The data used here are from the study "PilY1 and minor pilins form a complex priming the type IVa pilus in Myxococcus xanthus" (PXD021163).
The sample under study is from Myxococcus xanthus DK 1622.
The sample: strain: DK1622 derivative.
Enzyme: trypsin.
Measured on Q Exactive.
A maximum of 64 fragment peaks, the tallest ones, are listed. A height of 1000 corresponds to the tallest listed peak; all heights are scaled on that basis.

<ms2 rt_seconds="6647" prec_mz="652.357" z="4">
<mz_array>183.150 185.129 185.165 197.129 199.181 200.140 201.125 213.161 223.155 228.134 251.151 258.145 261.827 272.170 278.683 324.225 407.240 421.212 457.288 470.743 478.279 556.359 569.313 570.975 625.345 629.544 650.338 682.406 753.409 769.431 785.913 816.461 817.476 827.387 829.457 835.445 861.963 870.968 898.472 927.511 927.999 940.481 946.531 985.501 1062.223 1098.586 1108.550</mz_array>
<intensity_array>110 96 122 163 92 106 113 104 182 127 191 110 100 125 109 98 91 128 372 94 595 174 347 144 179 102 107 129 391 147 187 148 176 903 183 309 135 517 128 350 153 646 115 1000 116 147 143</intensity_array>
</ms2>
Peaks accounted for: 272.170 = y2, 457.288 = y4, 556.359 = y5, 278.683 = y5 2+, 258.145 = y7 3+, 829.457 = y8, 835.445 = y15 2+, 870.968 = y16 2+, 927.511 = y17 2+, 251.151 = b2, 407.240 = b4, 478.279 = b5, 625.345 = b6, 753.409 = b7, 769.431 = y14-NH3 2+, 861.963 = y16-H2O 2+, 223.155 = a2, 185.129 = internal IA, 228.134 = internal GVA
Ranking:
* HLGVAFQIADDIRDILGTDVGKPR (99%)
Modified residues: none
Elemental formula: C115H188N34O35
Bonds covered: 12 of 23
Organism: Myxococcus xanthus
Precursor neutral mass: 2605.399 Da